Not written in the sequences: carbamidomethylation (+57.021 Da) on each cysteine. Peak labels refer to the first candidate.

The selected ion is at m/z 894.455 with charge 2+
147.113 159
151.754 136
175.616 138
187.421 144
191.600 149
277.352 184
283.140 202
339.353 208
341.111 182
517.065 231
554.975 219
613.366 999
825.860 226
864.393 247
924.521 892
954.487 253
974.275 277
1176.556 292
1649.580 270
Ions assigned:
147.113 y1
613.366 y6
924.521 y9
864.393 b6
283.140 int PAN
Possible sequences:
#1 KFFDYYPDVPANAIK - toss-up, 60%

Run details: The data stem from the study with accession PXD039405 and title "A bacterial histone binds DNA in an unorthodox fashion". The study tests whether the histone-fold protein Bd0055 is an abundant chromatin component in the predatory bacterium Bdellovibrio bacteriovorus. Label-free proteomics was done on whole cell extracts of attack-phase cells and on sucrose-gradient fractions (soluble top fraction versus nucleoid fraction) to measure protein abundance and nucleoid enrichment. This deposit holds whole cell extract runs and top-fraction runs, each in duplicate. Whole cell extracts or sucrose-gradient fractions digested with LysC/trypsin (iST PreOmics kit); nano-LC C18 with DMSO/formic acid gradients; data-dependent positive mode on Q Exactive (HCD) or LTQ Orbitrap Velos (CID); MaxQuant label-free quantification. Sample details: organism: Bdellovibrio bacteriovorus; material: cells; extract: whole cell extract; method: Q Exactive, HCD, 120 min gradient. The protein sample was treated with trypsin for digestion. Fragmentation type: HCD.